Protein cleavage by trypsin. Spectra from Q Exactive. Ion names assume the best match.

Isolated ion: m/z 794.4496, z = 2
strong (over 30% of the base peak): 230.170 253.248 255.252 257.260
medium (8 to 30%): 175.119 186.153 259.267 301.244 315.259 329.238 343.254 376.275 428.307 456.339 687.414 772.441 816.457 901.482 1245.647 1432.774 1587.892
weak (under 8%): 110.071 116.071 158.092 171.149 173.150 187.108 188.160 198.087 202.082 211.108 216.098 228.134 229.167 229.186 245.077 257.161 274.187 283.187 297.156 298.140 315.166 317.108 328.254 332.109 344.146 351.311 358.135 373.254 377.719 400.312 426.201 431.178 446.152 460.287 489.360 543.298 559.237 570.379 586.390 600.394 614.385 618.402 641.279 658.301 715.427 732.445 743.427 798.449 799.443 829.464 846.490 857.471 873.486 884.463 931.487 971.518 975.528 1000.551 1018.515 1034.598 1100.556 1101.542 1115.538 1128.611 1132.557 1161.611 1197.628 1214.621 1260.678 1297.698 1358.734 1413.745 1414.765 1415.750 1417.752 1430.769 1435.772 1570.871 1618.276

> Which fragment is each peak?
175.119: y1 +R
274.187: y2 +V
373.254: y3 +V
460.287: y4 +S
687.414: y6 +VQ
816.457: y7 +E
931.487: y8 +D
1018.515: y9 +S
1132.557: y10 +N
1245.647: y11 +I
343.254: b1 +[+229.1629]-I
456.339: b2 +I
570.379: b3 +N
772.441: b5 +SD
901.482: b6 +E
1000.551: b7 +V
1128.611: b8 +Q
158.092: y1-NH3
257.161: y2-NH3
798.449: y7-H2O
1115.538: y10-NH3
884.463: b6-NH3
1197.628: b9-H2O
315.259: a1
873.486: a6
1587.892: precursor
297.156: internal INS-H2O
315.166: internal INS
317.108: internal NSD
332.109: internal SDE
344.146: internal DEV
431.178: internal SDEV
446.152: internal NSDE
230.170: intact tag

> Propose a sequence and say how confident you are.
[+229.1629]-IINSDEVQSVVR
Certainty: 0.99
Next best: none

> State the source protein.
60S ribosomal protein L4 (KIW84_024256, A0A9D4YIW7, Pisum sativum), residues 298 to 309 (not unique: other genes encoding it, 2).

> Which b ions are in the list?
b1, b2, b3, b5, b6, b7 and b8.

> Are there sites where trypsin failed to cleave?
No site was missed.

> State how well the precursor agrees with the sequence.
From the calculated m/z, 794.4488, an error of +1.0 ppm follows.